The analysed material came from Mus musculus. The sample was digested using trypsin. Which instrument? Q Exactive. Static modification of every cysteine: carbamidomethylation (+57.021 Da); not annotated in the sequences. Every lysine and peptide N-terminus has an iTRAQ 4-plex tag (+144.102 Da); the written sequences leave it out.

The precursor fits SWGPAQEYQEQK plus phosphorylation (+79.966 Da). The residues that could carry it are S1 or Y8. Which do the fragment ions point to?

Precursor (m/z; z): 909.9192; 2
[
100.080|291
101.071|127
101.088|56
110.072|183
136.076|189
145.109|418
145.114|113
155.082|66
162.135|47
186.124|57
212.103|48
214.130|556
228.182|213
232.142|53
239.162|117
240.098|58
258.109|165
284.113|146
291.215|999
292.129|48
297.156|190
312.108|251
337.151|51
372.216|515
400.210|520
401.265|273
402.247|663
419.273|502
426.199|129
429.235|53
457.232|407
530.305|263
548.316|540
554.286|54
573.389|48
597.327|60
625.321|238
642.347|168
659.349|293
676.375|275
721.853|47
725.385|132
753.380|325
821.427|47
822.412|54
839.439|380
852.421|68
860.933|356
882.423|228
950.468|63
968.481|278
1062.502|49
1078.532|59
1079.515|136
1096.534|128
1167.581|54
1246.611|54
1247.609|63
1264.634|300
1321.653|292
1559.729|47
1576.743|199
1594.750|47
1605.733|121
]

S[Phospho]WGPAQEYQEQK, modified at S1. With the modification on S1 there is a fit to y5 at 839.439, y9 at 1264.634 and y10 at 1321.653; with it on Y8 there is not.

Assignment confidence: high
Annotated peaks:
| m/z | ion |
|---|---|
| 291.215 | y1 |
| 419.273 | y2 |
| 548.316 | y3 |
| 676.375 | y4 |
| 839.439 | y5 |
| 968.481 | y6 |
| 1096.534 | y7 |
| 1167.581 | y8 |
| 1264.634 | y9 |
| 1321.653 | y10 |
| 312.108 | b1 |
| 401.265 | y2-18 |
| 402.247 | y2-17 |
| 530.305 | y3-18 |
| 659.349 | y4-17 |
| 821.427 | y5-18 |
| 822.412 | y5-17 |
| 950.468 | y6-18 |
| 1078.532 | y7-18 |
| 1079.515 | y7-17 |
| 1246.611 | y9-18 |
| 1247.609 | y9-17 |
| 400.210 | b2-98 |
| 457.232 | b3-98 |
| 554.286 | b4-98 |
| 625.321 | b5-98 |
| 753.380 | b6-98 |
| 882.423 | b7-98 |
| 284.113 | a1 |
| 860.933 | precursor-98^2+ |
| 155.082 | internal-GP |
| 240.098 | internal-QE-18 |
| 258.109 | internal-QE |
| 292.129 | internal-YQ |
| 297.156 | internal-PAQ |
| 426.199 | internal-PAQE |
| 101.071 | immonium Q |
| 136.076 | immonium Y |
| 145.109 | intact tag |